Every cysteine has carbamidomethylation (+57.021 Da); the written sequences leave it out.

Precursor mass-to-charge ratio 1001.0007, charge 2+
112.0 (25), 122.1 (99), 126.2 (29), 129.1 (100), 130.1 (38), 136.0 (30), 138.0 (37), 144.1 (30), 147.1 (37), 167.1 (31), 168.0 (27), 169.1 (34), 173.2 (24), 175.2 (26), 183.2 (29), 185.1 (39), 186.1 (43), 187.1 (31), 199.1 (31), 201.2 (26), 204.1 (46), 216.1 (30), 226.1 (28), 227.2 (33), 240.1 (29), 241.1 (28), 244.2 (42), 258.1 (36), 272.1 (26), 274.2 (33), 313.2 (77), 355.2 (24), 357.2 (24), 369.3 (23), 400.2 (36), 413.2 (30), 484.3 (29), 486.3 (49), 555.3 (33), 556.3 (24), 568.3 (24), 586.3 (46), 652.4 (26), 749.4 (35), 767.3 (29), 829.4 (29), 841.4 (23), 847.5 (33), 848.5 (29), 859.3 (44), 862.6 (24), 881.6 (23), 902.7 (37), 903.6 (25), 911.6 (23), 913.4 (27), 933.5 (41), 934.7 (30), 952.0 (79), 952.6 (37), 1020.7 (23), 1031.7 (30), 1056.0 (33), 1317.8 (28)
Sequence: VSPSKSPSLSPSPPS[Phospho]PLEK (more likely than not) or VSPSKS[Phospho]PSLSPSPPSPLEK (less likely) or VSPSKSPSLS[Phospho]PSPPSPLEK (less likely)
The peaks do not settle the modification site.
From protein: Microtubule-associated protein 1B (MAP1B, P46821) | Residues: 1251-1269 | Species: Homo sapiens | Neutral mass: 1999.987 Da
Peak assignments under the best match:
* 129.1 = y1-H2O
* 147.1 = y1
* 169.1 = b2-H2O
* 486.3 = y4
* 555.3 = y5-H3PO4
* 568.3 = b6-H2O
* 586.3 = b6
* 652.4 = y6-H3PO4
* 749.4 = y7-H3PO4
* 829.4 = y7-H2O
* 847.5 = y7
* 859.3 = y16^2 or y17-H3PO4^2
* 902.7 = y18-H3PO4^2
* 933.5 = y9-H3PO4
* 934.7 = y9-H3PO4 isotope
* 952.0 = precursor-H3PO4^2
* 1020.7 = y10-H3PO4
* 1031.7 = y9
* 1317.8 = y13-H3PO4

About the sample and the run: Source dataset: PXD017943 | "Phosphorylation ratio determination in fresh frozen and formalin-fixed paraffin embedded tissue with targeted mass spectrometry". Organism of origin: Homo sapiens. Sample details: material: formalin-fixed paraffin-embedded brain tissue; clinical group: normal brain. The data come from Orbitrap Fusion Lumos. Expect fragment mass errors of up to 0.5 m/z.